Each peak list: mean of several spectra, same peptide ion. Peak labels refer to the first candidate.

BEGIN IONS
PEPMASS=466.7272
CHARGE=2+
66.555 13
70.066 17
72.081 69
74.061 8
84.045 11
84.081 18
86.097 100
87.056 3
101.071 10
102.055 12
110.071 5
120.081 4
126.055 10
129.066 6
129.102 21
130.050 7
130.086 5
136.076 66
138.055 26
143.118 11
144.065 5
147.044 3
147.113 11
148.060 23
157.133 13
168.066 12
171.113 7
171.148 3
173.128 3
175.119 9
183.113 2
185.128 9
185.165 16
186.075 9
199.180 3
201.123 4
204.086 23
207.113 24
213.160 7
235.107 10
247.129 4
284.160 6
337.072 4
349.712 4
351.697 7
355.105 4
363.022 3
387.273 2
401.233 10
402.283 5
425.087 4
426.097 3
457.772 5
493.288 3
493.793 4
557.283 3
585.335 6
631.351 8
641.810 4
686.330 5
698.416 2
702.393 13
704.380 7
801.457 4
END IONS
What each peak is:
148.060  y1 +E
247.129  y2 +V
557.283  b4
686.330  b5 +E
130.050  y1-H2O
401.233  a3
72.081  imm V
84.045  imm E-H2O
84.081  imm K-NH3
87.056  imm N
101.071  imm Q
102.055  imm E
Candidates: {"KNWQEVE": "firm"}
Modifications: none
Chemical formula: C41H61N11O14
Monoisotopic mass: 931.4399 Da
Organism: Escherichia coli
Residues the ladder does not order: K1-Q4

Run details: Material from Escherichia coli was analysed. Fragmentation: HCD.